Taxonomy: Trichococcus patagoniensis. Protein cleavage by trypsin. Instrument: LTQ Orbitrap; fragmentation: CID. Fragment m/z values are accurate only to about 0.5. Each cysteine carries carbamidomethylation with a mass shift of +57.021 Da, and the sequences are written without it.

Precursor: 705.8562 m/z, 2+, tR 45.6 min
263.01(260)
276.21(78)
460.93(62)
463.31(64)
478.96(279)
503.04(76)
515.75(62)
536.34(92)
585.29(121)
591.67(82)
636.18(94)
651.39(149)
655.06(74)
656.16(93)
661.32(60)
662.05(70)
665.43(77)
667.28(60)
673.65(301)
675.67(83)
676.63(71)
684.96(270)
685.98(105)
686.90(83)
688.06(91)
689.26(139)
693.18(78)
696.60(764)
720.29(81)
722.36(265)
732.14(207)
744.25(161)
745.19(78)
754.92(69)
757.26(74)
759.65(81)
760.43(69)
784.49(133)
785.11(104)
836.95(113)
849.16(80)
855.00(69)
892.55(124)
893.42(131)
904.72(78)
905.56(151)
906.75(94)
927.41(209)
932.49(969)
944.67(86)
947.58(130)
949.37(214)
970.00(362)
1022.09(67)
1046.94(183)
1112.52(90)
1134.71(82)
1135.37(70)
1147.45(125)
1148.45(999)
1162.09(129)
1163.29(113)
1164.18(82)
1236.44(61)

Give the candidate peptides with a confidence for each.
VM(diox)TDPIADFLTR (highly likely, 90%)

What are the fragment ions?
y10 at 1148.45 | y8 at 932.49 | precursor-H2O 2+ at 696.60 | y6 at 722.36 | b2 at 263.01 | y5 at 651.39 | b6 at 689.26 | y4 at 536.34 | y2 at 276.21 | b10 at 1135.37 | b11 at 1236.44 | a6 at 661.32